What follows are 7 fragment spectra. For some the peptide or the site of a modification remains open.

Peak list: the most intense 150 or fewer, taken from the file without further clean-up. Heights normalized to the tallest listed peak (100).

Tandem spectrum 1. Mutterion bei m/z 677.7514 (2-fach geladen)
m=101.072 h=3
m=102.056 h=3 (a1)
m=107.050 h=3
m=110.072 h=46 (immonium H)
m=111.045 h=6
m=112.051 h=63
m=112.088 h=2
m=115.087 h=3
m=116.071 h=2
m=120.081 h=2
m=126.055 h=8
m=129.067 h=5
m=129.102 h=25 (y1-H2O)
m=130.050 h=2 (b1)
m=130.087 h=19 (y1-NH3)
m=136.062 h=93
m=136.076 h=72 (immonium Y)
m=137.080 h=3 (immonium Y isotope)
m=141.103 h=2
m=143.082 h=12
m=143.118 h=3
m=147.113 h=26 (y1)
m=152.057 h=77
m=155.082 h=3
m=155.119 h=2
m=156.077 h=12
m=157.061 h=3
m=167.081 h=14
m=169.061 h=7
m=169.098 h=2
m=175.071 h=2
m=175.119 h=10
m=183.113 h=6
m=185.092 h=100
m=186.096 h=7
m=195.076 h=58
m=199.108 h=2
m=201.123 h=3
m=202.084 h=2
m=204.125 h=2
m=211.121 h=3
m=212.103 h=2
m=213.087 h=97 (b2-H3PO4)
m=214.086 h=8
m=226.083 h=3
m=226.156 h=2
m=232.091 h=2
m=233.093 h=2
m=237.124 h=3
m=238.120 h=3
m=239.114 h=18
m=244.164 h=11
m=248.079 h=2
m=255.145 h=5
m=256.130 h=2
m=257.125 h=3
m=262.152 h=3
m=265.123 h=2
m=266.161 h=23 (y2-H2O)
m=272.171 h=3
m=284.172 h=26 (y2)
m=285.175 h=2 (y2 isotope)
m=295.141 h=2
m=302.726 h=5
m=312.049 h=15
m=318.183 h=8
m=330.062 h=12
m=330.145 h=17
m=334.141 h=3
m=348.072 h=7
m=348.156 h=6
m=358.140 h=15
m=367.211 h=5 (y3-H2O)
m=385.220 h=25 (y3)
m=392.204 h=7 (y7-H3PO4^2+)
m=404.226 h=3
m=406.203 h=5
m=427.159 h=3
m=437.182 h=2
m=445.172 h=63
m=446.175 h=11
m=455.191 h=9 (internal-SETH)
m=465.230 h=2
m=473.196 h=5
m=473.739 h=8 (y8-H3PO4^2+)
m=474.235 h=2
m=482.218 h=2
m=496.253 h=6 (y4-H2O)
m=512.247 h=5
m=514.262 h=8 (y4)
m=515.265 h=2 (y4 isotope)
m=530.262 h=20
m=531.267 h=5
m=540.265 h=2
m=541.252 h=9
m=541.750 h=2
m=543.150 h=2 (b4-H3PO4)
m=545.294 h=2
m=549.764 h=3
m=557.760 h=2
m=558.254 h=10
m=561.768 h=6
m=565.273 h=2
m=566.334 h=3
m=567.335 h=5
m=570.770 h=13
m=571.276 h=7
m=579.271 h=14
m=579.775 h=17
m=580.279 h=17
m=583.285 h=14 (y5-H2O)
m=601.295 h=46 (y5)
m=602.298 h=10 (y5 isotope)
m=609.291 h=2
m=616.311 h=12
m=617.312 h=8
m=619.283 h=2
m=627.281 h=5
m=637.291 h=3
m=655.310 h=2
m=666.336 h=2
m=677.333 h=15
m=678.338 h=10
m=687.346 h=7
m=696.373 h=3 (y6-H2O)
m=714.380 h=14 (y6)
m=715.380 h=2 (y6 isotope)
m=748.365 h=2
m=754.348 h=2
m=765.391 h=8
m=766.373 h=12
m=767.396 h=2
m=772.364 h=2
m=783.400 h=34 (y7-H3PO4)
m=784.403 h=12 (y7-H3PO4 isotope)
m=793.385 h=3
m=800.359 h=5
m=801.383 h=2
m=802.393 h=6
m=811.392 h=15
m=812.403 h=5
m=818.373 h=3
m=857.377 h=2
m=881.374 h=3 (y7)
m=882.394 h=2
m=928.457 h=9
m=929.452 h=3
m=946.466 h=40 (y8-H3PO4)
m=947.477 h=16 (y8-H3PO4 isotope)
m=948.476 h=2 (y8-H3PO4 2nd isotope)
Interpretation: [Acetyl]-ST[Phospho]YS[Phospho]LSETHK, probability 0.55 / [Acetyl]-S[Phospho]TYS[Phospho]LSETHK, probability 0.40
Measured neutral mass: 1353.488 Da

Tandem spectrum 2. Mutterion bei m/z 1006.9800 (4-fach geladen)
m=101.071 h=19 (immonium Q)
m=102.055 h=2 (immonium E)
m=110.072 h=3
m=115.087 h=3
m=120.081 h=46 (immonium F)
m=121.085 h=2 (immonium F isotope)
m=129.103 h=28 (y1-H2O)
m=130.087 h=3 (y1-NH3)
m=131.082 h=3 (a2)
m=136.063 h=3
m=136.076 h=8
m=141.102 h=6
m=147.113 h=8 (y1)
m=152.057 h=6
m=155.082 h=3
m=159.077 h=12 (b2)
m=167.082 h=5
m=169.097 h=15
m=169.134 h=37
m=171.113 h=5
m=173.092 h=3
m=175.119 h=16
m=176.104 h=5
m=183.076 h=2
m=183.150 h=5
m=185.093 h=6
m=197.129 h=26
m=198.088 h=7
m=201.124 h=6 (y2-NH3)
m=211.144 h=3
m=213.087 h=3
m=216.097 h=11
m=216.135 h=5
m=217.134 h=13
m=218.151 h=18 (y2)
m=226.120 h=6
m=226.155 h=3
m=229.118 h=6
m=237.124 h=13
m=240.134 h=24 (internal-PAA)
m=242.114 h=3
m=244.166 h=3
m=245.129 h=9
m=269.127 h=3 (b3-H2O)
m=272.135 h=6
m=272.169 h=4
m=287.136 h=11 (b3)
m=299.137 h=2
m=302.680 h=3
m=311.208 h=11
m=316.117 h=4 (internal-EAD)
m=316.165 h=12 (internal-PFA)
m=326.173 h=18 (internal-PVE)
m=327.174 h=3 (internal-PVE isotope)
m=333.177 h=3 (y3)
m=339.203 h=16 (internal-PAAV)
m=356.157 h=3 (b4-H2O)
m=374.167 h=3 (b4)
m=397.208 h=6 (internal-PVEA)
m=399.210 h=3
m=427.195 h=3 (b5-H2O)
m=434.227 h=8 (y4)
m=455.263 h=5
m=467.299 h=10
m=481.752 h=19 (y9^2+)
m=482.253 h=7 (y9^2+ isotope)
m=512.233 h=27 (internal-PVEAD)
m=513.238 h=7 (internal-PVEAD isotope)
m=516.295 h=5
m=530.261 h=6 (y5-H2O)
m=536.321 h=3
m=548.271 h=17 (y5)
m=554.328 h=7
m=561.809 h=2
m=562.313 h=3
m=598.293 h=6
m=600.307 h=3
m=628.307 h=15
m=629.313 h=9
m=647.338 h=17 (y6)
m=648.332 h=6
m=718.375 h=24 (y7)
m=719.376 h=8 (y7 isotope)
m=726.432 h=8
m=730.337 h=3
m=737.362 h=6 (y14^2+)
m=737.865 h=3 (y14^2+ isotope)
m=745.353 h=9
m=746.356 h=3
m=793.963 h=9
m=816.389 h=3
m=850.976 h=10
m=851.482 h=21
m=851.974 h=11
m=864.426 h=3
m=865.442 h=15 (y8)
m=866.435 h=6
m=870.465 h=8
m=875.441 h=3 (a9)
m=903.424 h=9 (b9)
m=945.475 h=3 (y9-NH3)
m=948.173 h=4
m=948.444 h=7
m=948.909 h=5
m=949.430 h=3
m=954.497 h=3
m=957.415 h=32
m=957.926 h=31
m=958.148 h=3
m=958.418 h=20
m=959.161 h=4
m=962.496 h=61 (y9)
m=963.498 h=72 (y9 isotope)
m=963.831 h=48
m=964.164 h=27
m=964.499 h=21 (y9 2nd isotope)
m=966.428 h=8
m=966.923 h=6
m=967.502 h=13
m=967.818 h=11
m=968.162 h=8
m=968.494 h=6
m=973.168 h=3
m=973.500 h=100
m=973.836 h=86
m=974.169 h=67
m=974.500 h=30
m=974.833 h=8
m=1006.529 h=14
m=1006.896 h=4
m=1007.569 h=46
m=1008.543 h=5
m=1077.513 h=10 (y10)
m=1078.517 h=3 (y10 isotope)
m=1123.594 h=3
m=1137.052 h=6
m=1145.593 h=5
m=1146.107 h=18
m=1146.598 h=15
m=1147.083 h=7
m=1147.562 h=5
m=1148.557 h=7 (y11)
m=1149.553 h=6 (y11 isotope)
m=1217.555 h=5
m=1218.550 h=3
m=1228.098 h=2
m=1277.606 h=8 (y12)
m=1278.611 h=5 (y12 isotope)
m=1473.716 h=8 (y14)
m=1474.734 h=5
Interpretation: TGQSATSNRPM[Oxidation]S[Phospho]PASITSQSKPAAVPVEADPFAVNTDAK, probability 0.40 / TGQSATSNRPM[Oxidation]SPASITSQS[Phospho]KPAAVPVEADPFAVNTDAK, probability 0.15 / TGQSATSNRPM[Oxidation]SPASITS[Phospho]QSKPAAVPVEADPFAVNTDAK, probability 0.15 / TGQSATSNRPM[Oxidation]SPAS[Phospho]ITSQSKPAAVPVEADPFAVNTDAK, probability 0.10 / anything else, probability 0.20
Measured neutral mass: 4023.891 Da

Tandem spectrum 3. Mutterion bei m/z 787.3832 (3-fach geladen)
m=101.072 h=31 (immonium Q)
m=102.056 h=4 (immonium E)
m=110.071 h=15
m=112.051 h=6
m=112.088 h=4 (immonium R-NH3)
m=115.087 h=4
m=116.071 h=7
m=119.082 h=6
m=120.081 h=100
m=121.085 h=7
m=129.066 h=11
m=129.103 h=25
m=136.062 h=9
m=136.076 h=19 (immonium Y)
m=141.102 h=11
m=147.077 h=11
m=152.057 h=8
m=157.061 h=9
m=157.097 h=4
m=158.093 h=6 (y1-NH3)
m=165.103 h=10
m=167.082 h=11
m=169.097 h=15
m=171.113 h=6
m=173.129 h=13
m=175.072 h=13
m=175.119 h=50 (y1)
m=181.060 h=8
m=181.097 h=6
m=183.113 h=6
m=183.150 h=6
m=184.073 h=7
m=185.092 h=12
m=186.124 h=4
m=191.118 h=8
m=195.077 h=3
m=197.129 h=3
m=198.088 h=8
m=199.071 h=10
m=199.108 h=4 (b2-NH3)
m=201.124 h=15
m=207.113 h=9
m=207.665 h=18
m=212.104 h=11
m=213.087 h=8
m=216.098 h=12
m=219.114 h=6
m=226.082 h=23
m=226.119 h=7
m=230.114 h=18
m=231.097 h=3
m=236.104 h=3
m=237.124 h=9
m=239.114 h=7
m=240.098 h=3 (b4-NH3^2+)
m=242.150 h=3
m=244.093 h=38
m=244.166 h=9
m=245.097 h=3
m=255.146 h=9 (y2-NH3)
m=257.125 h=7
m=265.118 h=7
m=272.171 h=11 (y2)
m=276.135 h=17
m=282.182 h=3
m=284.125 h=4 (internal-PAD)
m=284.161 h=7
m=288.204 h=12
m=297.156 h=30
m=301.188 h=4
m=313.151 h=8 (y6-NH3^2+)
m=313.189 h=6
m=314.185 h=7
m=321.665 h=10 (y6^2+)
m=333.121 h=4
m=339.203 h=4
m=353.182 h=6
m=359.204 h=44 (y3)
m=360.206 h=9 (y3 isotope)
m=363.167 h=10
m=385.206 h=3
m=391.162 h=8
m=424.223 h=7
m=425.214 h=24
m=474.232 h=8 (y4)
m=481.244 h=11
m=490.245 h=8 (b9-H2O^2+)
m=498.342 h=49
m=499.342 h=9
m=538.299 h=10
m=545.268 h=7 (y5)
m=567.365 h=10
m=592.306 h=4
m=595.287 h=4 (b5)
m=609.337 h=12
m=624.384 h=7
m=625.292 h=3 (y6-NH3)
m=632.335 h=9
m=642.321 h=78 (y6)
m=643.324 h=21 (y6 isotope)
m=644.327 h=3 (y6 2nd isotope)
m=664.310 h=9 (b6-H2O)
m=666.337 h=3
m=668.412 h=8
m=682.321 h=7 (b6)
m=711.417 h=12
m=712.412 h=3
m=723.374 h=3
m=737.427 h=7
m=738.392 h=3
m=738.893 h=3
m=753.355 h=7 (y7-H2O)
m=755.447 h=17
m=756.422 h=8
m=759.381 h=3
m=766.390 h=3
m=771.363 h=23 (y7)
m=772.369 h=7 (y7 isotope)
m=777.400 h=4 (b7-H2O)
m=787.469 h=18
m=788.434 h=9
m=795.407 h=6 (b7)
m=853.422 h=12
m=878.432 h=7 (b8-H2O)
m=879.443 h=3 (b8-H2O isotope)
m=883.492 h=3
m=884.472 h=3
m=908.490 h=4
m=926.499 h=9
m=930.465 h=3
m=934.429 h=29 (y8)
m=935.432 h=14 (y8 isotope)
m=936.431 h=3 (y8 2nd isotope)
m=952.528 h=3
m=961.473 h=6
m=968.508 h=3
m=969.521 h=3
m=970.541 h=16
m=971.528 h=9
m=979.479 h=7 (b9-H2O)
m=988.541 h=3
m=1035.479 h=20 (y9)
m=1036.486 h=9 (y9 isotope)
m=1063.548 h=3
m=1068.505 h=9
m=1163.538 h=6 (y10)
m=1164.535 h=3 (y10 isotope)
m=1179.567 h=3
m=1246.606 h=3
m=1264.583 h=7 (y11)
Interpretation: KSS[Phospho]IVSITTVTQTYEPADSPR, probability 0.45 / KS[Phospho]SIVSITTVTQTYEPADSPR, probability 0.40 / KSSIVS[Phospho]ITTVTQTYEPADSPR, probability 0.10
Measured neutral mass: 2359.128 Da

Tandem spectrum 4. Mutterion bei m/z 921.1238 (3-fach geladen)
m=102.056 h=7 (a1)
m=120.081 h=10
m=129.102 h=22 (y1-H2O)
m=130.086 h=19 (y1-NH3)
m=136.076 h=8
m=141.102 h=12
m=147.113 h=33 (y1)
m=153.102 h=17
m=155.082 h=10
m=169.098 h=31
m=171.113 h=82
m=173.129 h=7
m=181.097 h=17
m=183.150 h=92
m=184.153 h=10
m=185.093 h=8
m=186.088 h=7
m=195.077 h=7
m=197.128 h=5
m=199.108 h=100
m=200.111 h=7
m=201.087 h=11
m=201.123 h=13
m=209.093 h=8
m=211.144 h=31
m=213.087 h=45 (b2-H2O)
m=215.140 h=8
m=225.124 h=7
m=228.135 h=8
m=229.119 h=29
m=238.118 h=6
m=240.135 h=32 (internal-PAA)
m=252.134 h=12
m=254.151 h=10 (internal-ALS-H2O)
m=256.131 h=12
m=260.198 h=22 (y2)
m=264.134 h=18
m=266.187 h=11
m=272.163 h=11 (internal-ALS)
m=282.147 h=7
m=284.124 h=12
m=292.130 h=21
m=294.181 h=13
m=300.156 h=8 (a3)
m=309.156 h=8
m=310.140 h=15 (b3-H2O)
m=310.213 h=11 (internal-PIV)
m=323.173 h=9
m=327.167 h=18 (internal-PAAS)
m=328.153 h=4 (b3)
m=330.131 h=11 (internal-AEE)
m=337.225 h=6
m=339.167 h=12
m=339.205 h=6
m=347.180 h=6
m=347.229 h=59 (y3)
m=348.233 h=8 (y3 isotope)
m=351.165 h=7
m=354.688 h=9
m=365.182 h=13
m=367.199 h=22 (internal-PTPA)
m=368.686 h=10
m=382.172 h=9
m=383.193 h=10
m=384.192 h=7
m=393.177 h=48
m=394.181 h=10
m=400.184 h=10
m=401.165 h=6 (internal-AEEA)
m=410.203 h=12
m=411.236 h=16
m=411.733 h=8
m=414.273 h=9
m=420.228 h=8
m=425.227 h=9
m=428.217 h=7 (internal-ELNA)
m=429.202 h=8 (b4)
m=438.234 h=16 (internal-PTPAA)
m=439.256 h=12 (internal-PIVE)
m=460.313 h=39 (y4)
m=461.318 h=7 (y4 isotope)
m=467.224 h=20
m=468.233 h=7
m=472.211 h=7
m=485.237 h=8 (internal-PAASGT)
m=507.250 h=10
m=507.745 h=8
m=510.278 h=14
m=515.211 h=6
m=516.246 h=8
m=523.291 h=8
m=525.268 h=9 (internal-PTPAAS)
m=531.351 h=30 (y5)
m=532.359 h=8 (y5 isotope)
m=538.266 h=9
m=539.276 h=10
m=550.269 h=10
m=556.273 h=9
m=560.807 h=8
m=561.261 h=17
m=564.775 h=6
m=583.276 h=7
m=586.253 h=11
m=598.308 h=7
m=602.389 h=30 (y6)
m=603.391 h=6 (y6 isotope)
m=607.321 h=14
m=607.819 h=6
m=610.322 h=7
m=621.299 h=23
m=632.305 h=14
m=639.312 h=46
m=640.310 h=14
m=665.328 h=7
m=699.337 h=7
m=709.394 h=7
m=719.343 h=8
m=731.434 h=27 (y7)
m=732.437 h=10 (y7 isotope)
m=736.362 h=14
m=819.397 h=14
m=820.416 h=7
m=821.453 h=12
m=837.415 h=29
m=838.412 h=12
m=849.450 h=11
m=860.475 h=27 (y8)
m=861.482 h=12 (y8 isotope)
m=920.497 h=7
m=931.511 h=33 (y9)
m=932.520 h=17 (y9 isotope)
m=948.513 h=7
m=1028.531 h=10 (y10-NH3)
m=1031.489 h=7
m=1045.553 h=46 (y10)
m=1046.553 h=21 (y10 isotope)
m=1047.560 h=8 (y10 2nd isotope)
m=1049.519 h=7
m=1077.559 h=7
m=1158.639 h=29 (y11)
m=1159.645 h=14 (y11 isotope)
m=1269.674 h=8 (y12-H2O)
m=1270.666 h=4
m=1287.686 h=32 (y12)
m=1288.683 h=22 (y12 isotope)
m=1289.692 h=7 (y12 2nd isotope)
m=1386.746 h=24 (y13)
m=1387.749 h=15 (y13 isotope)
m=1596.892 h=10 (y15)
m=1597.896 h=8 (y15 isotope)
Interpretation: [Acetyl]-STPTPAASGTAT[Phospho]PIVELNAEEAALSLK, probability 0.40 / [Acetyl]-STPTPAAS[Phospho]GTATPIVELNAEEAALSLK, probability 0.25 / [Acetyl]-ST[Phospho]PTPAASGTATPIVELNAEEAALSLK, probability 0.20 / [Acetyl]-STPTPAASGT[Phospho]ATPIVELNAEEAALSLK, probability 0.10
Measured neutral mass: 2760.350 Da

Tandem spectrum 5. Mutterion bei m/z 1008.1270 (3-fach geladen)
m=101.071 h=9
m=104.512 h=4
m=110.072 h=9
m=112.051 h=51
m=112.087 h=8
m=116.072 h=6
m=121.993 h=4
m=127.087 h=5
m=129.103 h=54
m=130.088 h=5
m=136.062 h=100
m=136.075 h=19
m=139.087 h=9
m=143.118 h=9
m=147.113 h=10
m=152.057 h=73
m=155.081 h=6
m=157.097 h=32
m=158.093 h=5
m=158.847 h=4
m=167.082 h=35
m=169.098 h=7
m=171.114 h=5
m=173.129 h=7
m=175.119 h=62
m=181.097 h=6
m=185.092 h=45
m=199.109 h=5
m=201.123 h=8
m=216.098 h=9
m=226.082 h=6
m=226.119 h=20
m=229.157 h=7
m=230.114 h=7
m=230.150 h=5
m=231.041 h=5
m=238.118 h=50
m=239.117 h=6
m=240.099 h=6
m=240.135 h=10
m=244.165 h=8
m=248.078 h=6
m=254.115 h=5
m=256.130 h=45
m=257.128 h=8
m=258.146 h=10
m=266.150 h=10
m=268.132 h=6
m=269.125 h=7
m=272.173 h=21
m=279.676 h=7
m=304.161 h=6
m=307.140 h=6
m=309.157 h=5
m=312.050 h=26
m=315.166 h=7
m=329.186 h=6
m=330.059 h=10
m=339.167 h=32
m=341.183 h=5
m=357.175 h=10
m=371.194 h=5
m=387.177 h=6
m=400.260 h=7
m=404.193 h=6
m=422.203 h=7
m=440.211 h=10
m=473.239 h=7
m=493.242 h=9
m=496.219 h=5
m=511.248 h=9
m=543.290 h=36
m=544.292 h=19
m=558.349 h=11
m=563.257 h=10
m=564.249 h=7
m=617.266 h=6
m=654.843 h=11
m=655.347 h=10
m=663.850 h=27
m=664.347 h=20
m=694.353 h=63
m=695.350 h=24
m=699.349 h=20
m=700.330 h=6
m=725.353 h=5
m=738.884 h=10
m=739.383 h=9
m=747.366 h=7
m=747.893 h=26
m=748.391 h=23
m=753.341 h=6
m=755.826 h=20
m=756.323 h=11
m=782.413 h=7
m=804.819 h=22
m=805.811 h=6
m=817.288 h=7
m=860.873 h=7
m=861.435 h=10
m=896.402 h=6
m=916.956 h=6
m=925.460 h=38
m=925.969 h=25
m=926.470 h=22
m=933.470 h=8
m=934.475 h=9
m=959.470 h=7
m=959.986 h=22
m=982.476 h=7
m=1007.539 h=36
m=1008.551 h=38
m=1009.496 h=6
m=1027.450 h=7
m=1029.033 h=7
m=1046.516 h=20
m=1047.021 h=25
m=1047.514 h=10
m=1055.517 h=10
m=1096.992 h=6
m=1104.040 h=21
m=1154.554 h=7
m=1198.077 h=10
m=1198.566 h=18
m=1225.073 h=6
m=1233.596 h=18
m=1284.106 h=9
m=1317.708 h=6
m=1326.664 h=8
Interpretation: unidentified
Measured neutral mass: 3021.359 Da

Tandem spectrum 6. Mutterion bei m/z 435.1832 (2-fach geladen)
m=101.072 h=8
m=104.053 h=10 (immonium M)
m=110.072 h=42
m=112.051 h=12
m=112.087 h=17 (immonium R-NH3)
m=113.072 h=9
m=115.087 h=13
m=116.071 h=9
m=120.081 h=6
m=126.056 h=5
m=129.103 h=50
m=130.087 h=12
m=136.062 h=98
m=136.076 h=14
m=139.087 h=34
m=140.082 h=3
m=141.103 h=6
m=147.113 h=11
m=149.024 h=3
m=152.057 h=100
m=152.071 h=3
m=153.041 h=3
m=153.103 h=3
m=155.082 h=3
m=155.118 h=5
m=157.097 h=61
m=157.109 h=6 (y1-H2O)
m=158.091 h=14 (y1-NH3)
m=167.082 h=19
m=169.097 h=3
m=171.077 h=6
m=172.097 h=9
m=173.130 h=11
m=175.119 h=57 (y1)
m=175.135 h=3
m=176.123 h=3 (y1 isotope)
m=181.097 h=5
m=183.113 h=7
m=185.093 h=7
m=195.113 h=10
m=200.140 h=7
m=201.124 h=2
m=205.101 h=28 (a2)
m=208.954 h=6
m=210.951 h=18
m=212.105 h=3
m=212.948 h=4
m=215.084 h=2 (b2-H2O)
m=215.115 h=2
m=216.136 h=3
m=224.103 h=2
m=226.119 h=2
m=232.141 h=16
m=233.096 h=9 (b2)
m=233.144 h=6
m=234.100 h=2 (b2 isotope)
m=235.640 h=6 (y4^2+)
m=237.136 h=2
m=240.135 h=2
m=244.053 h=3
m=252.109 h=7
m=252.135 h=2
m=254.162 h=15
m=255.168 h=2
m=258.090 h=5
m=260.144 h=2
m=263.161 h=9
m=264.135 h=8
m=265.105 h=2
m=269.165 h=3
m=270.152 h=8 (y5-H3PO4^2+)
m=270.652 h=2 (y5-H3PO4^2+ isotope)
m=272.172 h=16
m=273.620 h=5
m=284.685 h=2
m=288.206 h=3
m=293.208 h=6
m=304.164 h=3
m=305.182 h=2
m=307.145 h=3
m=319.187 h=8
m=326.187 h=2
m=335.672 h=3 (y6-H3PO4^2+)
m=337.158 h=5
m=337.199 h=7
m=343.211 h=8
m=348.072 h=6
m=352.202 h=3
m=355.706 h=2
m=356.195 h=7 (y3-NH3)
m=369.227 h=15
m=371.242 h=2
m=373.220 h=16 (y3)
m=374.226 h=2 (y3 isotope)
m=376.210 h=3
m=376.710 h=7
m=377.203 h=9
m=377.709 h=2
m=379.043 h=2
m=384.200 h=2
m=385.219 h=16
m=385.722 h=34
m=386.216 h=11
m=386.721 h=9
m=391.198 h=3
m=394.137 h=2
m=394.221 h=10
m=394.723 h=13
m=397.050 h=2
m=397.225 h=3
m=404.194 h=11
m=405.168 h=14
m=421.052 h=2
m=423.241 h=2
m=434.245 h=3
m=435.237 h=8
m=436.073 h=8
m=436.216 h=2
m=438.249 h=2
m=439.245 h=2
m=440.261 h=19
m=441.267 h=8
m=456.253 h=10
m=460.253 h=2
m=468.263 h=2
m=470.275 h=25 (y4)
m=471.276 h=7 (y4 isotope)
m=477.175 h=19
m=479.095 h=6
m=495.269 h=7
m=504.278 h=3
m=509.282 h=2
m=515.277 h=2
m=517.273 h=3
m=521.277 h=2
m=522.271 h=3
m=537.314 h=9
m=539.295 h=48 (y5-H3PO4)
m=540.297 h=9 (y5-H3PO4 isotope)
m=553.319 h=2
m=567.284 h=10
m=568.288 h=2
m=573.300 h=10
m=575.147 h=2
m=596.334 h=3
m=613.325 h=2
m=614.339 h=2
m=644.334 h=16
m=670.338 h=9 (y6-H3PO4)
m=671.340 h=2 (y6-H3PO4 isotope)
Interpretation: TMS[Phospho]PPTR, probability 0.70 / TMT[Phospho]SPPR, probability 0.05 / anything else, probability 0.25
Measured neutral mass: 868.352 Da

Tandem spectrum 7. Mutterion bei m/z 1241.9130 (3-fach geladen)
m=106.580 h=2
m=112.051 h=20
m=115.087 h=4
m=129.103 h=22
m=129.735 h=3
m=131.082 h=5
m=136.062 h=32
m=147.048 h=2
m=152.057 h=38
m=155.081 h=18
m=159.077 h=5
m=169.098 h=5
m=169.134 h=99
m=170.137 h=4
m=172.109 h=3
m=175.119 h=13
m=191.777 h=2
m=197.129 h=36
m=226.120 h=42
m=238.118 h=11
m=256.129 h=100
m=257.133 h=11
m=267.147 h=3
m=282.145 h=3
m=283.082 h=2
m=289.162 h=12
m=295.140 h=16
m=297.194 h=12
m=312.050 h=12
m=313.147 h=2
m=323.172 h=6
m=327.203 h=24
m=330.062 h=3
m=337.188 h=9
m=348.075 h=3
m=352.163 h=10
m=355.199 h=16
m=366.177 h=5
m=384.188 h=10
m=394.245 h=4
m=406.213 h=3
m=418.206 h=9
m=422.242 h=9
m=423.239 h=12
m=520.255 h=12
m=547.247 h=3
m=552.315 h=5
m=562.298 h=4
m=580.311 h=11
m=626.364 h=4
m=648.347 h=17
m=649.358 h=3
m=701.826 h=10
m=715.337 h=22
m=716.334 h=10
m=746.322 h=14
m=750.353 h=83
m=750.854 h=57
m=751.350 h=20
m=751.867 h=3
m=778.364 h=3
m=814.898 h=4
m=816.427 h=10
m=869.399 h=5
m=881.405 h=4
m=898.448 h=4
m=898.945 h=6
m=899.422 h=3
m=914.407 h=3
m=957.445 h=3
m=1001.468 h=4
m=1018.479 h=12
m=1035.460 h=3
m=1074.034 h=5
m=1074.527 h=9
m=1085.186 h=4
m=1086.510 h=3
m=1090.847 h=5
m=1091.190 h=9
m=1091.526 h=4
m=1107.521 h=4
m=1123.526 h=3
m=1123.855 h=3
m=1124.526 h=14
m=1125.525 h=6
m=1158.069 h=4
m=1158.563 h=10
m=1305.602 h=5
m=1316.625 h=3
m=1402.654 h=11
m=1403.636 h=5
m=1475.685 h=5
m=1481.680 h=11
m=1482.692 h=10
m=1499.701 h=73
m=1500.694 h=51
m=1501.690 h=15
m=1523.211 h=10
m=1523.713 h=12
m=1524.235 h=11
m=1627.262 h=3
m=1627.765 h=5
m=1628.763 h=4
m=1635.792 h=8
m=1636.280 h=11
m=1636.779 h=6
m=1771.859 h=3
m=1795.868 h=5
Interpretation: none found
Measured neutral mass: 3722.717 Da

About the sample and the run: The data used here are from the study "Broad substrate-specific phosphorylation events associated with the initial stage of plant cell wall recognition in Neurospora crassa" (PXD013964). Organism(s): Neurospora crassa. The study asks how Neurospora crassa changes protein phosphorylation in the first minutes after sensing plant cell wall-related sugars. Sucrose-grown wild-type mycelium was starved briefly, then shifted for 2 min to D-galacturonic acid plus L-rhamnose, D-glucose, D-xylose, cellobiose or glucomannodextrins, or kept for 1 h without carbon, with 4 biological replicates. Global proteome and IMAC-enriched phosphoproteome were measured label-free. Proteolytic enzyme: trypsin. Instrument used: Q Exactive.